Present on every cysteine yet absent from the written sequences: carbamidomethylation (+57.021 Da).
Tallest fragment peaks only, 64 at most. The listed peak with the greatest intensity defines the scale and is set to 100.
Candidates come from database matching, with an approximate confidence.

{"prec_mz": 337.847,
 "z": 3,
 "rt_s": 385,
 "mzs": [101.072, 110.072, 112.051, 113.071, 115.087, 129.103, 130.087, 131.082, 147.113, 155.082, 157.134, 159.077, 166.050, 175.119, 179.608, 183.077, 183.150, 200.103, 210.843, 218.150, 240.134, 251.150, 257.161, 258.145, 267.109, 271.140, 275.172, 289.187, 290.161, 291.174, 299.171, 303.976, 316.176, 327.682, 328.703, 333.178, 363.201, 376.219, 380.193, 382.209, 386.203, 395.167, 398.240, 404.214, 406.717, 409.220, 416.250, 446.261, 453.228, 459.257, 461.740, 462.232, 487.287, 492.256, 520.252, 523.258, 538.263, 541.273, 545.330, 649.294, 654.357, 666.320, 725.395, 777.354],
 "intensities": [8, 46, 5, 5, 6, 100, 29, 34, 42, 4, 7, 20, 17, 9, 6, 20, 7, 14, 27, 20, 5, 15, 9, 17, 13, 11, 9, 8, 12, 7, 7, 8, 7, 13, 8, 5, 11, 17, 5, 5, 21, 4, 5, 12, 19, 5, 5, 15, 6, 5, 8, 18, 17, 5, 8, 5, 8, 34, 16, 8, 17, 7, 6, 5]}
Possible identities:
1. AQSALHEQK: 0.99
Chemical formula: C42H70N14O15; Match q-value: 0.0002; Observed mass: 1010.519 Da
Labelled peaks:
- Q immonium, 101.072
- H immonium, 110.072
- y1-H2O, 129.103
- y1-NH3, 130.087
- internal SA-CO, 131.082
- y1, 147.113
- internal SA, 159.077
- b2-NH3, 183.077
- b2, 200.103
- internal LH, 251.150
- y2-H2O, 257.161
- y2-NH3, 258.145
- internal HE, 267.109
- y4^2+, 271.140
- y2, 275.172
- y5^2+, 327.682
- y6^2+, 363.201
- internal LHE, 380.193
- y3-H2O, 386.203
- internal HEQ, 395.167
- y3, 404.214
- y7^2+, 406.717
- internal SALH, 409.220
- y8-H2O^2+, 461.740
- y8-NH3^2+, 462.232
- y4-H2O, 523.258
- y4, 541.273
- y5, 654.357
- y6, 725.395

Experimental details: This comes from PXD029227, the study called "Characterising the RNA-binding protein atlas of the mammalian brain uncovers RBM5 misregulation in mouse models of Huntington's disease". The biological material was derived from Mus musculus. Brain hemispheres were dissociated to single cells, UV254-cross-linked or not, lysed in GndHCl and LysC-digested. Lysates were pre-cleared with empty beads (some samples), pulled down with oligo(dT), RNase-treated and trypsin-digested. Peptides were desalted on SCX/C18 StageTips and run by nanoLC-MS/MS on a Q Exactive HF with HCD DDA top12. Protein digestion was performed with trypsin. Precursors were fragmented using HCD.